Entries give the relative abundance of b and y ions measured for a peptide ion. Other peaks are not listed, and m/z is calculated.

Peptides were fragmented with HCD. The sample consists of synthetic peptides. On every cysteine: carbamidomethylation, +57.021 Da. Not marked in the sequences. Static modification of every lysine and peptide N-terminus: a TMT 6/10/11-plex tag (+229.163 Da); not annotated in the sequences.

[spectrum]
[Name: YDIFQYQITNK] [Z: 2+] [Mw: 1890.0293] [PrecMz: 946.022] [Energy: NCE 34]
Ion m/z             Relative intensity  annotation
508.260             999                 b(2)+
591.366             529                 y(3)+
896.472             440                 b(5)+
621.345             410                 b(3)+
768.413             320                 b(4)+
376.276             300                 y(1)+
995.572             300                 y(6)+
490.319             280                 y(2)+
832.509             260                 y(5)+
1187.593            260                 b(7)+
393.234             240                 b(1)+
704.450             240                 y(4)+
1270.699            230                 y(8)+
1059.535            200                 b(6)+
1123.631            180                 y(7)+
1383.783            170                 y(9)+
1300.677            150                 b(8)+
1498.810            90                  y(10)+
1401.725            60                  b(9)+
1515.768            20                  b(10)+

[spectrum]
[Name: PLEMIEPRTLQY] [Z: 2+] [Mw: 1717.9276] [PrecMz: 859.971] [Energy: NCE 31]
Ion m/z             Relative intensity  annotation
777.425             999                 y(6)+
942.517             919                 b(6)+
569.350             250                 b(3)+
813.474             240                 b(5)+
1150.593            220                 y(9)+
1279.635            170                 y(10)+
700.390             160                 b(4)+
769.434             150                 b(11)++
1392.719            110                 y(11)+
440.307             100                 b(2)+
1019.552            100                 y(8)+
598.339             80                  b(8)++
906.468             80                  y(7)+
705.405             40                  b(10)++
648.863             30                  b(9)++
310.140             20                  y(2)+
680.373             20                  y(5)+

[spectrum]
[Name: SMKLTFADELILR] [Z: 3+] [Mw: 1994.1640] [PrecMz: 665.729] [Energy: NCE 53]
Ion m/z             Relative intensity  annotation
175.119             999                 y(1)+
317.202             350                 b(1)+
676.886             260                 b(8)++
643.414             230                 y(5)+
510.320             220                 b(5)++
403.254             190                 b(3)++
448.243             180                 b(2)+
288.203             150                 y(2)+
514.371             150                 y(4)+
459.796             140                 b(4)++
583.854             80                  b(6)++
401.287             70                  y(3)+
619.373             70                  b(7)++
741.407             30                  b(9)++
758.441             30                  y(6)+
805.501             20                  b(3)+
829.478             20                  y(7)+
976.546             20                  y(8)+
1077.594            20                  y(9)+
1190.678            10                  y(10)+

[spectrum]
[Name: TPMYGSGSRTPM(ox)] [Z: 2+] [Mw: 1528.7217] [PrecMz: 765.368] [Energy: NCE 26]
Ion m/z             Relative intensity  annotation
331.218             999                 b(1)+
1199.518            899                 y(11)+
263.106             210                 y(2)+
634.319             200                 b(10)++
583.795             180                 b(9)++
808.362             160                 y(8)+
722.374             130                 b(4)+
971.425             120                 y(9)+
600.263             110                 y(11)++
559.311             80                  b(3)+
866.428             50                  b(6)+
1267.630            50                  b(10)+
364.154             40                  y(3)+
664.308             40                  y(6)+
682.845             40                  b(11)++
751.340             40                  y(7)+
779.396             40                  b(5)+
1010.481            40                  b(8)+
166.053             30                  y(1)+
923.449             30                  b(7)+
1102.466            30                  y(10)+

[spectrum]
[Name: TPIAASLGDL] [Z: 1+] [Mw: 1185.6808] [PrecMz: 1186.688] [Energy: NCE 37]
Ion m/z             Relative intensity  annotation
331.218             999                 b(1)+
612.392             559                 b(4)+
541.355             470                 b(3)+
683.429             320                 b(5)+
770.461             260                 b(6)+
1055.593            50                  b(9)+
428.271             40                  b(2)+
883.545             40                  b(7)+
940.567             30                  b(8)+
132.102             20                  y(1)+
247.129             20                  y(2)+
304.150             20                  y(3)+
504.266             20                  y(5)+
856.477             20                  y(9)+
417.234             10                  y(4)+

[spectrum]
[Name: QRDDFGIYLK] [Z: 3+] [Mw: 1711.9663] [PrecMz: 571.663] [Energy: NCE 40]
Ion m/z             Relative intensity  annotation
372.696             999                 b(4)++
376.276             659                 y(1)+
489.360             559                 y(2)+
652.423             500                 y(3)+
474.740             350                 b(6)++
315.182             250                 b(3)++
948.474             220                 b(6)+
120.081             170                 imm. F
531.282             170                 b(7)++
612.814             140                 b(8)++
744.384             130                 b(4)+
969.597             120                 y(6)+
1061.558            110                 b(7)+
822.529             90                  y(5)+
358.229             70                  b(1)+
446.230             70                  b(5)++
765.507             60                  y(4)+
1224.621            60                  b(8)+
257.669             40                  b(2)++
629.357             40                  b(3)+
669.356             40                  b(9)++
678.380             40                  y(9)++
514.330             30                  b(2)+
891.452             30                  b(5)+
1084.624            20                  y(7)+
1199.651            20                  y(8)+
1337.705            20                  b(9)+
1355.752            20                  y(9)+

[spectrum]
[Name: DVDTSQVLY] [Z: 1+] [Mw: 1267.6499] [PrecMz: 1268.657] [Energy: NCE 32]
Ion m/z             Relative intensity  annotation
875.431             999                 b(6)+
974.499             679                 b(7)+
559.292             659                 b(3)+
747.372             290                 b(5)+
1087.583            290                 b(8)+
660.340             230                 b(4)+
345.197             200                 b(1)+
444.266             130                 b(2)+

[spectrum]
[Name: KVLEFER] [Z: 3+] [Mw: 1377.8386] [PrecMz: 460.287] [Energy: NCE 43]
Ion m/z             Relative intensity  annotation
175.119             999                 y(1)+
343.752             410                 b(2)++
400.294             380                 b(3)++
464.815             370                 b(4)++
294.218             320                 b(1)++
451.230             250                 y(3)+
693.357             100                 y(5)+
792.425             100                 y(6)+
580.273             80                  y(4)+
304.162             70                  y(2)+
226.119             60                  y(3)++
587.428             60                  b(1)+
538.349             30                  b(5)++
602.871             20                  b(6)++
686.497             20                  b(2)+
928.623             20                  b(4)+

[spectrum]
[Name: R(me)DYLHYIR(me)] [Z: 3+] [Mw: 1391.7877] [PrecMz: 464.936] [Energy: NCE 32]
Ion m/z             Relative intensity  annotation
464.764             999                 b(5)++
258.161             629                 b(2)++
189.135             589                 y(1)+
301.674             460                 y(4)++
602.341             380                 y(4)+
546.295             370                 b(6)++
302.219             140                 y(2)+
602.837             130                 b(7)++
878.488             130                 y(6)+
339.692             110                 b(3)++
791.461             110                 b(4)+
396.234             100                 b(4)++
439.748             70                  y(6)++
715.425             60                  y(5)+
515.314             50                  b(2)+
200.647             30                  b(1)++
358.216             30                  y(5)++
678.377             30                  b(3)+
928.520             30                  b(5)+
993.515             30                  y(7)+

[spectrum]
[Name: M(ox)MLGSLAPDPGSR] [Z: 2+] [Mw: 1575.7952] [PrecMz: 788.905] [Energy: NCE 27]
Ion m/z             Relative intensity  annotation
416.225             999                 y(4)+
1161.585            210                 b(9)+
949.505             40                  b(7)+
878.468             20                  b(6)+
175.119             10                  y(1)+
765.384             10                  b(5)+